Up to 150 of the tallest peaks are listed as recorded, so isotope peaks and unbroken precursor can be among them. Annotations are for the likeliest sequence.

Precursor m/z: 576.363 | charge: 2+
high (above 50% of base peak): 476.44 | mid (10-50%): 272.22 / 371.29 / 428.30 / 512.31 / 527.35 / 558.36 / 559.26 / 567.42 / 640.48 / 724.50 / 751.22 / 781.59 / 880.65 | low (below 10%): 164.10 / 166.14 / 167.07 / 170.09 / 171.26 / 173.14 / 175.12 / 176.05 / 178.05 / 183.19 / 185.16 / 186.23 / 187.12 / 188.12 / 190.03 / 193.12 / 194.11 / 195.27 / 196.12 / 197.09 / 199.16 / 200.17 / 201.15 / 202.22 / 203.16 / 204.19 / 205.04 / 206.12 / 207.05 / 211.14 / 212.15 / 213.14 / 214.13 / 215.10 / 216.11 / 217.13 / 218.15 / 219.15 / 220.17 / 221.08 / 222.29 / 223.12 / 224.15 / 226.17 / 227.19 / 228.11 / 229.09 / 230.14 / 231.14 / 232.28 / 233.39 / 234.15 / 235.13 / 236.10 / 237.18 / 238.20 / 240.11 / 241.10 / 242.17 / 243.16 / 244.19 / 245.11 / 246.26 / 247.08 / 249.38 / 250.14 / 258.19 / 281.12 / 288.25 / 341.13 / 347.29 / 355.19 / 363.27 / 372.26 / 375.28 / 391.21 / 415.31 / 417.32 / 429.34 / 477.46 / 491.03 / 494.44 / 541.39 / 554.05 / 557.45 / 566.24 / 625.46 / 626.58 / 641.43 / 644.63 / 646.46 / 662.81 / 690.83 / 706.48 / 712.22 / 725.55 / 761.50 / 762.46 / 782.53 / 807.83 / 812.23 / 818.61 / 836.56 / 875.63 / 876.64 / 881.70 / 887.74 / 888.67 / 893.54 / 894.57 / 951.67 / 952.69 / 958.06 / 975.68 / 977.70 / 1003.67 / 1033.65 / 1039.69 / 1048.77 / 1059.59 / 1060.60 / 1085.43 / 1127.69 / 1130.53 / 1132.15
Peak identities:
272.22 → y2+
371.29 → y3+
372.26 → y3+ isotope
428.30 → y4+
429.34 → y4+ isotope
476.44 → y9++
494.44 → b5-H2O+
512.31 → b5+
527.35 → y5+
567.42 → prec-H2O++
625.46 → b6+
626.58 → b6+ isotope
640.48 → y6+
641.43 → y6+ isotope
706.48 → b7-H2O+
724.50 → b7+
725.55 → b7+ isotope
781.59 → b8+
782.53 → b8+ isotope
880.65 → b9+
881.70 → b9+ isotope
951.67 → y9+
952.69 → y9+ isotope
Peptide: ISPTILVGVPR (prob. 0.99)
Molecular formula: C53H94N14O14
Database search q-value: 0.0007

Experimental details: Species of origin: Populus tremula x Populus alba. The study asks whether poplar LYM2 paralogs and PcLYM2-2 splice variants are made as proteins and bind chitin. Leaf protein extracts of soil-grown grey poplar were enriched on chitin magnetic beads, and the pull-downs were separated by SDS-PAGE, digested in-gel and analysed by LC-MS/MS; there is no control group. Sample conditions: strain: INRA 717-1B4; material: leaf; extract: chitin bead affinity pull-down, SDS-PAGE gel slice in-gel tryptic digest. Proteolysis was carried out with trypsin. Acquired on LTQ Orbitrap Velos. Low-resolution MS/MS; allow 0.5 m/z on fragment masses.